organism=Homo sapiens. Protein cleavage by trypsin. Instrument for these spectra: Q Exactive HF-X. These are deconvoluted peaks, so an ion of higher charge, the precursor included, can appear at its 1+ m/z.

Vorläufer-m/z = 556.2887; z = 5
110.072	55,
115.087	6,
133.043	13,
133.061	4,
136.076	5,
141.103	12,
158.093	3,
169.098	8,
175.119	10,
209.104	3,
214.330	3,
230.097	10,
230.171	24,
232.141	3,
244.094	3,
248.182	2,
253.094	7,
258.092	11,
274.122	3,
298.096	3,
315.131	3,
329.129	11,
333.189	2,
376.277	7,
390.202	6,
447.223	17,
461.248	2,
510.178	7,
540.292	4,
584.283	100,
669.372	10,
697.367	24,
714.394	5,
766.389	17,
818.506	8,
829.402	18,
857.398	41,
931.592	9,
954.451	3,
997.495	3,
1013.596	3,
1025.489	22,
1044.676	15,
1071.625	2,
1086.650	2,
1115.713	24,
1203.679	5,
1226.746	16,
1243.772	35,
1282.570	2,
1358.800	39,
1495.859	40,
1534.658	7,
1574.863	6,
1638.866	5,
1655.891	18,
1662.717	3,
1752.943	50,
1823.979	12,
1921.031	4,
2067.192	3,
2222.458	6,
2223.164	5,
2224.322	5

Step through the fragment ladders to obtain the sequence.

Precursor (5+) at m/z 556.2887: neutral mass 2776.407 Da.

y ions, from the C-terminus, starting at water plus a proton (19.018):
y1 175.119: +156.101 = R
y2 232.141: +57.022 = G
y3 333.189: +101.048 = T
y4 461.248: +128.059 = Q
y5 818.506: +357.258 = K(+229.16)
y6 931.592: +113.086 = L/I
y7 1044.676: +113.084 = L/I
y8 1115.713: +71.037 = A
y9 1243.772: +128.059 = Q
y10 1358.800: +115.028 = D
y11 1495.859: +137.059 = H
y12 1655.891: +160.032 = C(+57.02)
y13 1752.943: +97.052 = P
y14 1823.979: +71.036 = A
y15 1921.031: +97.052 = P
MH+ minus the last y ion: 856.38 = a stretch of undetermined residues

The b series is read from the N-terminus and starts from a proton (1.007):
b1 390.202: +389.195 = C(+57.02) with the terminal +229.16
b2 447.223: +57.021 = G
b3 584.283: +137.060 = H
b4 697.367: +113.084 = L/I
b5 857.398: +160.031 = C(+57.02)
b6 954.451: +97.053 = P
b7 1025.489: +71.038 = A
b9 1282.570: +257.081 = possibly C(+57.02) + P (order not shown)
b11 1534.658: +252.088 = possibly D + H (order not shown)
b12 1662.717: +128.059 = Q

The peptide matched here is [+229.1629]-C[+57.0215]GHLC[+57.0215]PAPC[+57.0215]HDQALIK[+229.1629]QTGR; its mass is calculated as 2776.409 Da. The masses do not tell L from I, so that choice is not read from the ladders.

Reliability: almost certain
Fragment ions: 110.072 is Imm-H, 133.043 is Imm-C(cam), 141.103 is internal PA-CO, 158.093 is y1-NH3, 169.098 is internal PA, 175.119 is y1, 230.097 is internal C[+57.0215]P-CO, 230.171 is whole tag, 232.141 is y2, 244.094 is internal DQ, 253.094 is internal HD, 258.092 is internal C[+57.0215]P, 274.122 is internal LC[+57.0215], 298.096 is internal C[+57.0215]H, 315.131 is internal DQA, 329.129 is internal C[+57.0215]PA, 333.189 is y3, 390.202 is b1, 447.223 is b2, 461.248 is y4, 510.178 is internal PC[+57.0215]HD, 584.283 is b3, 669.372 is a4, 697.367 is b4, 818.506 is y5, 829.402 is a5, 857.398 is b5, 931.592 is y6, 954.451 is b6, 997.495 is a7, 1025.489 is b7, 1044.676 is y7, 1115.713 is y8, 1226.746 is y9-NH3, 1243.772 is y9, 1282.570 is b9, 1358.800 is y10, 1495.859 is y11, 1534.658 is b11, 1638.866 is y12-NH3, 1655.891 is y12, 1662.717 is b12, 1752.943 is y13, 1823.979 is y14, 1921.031 is y15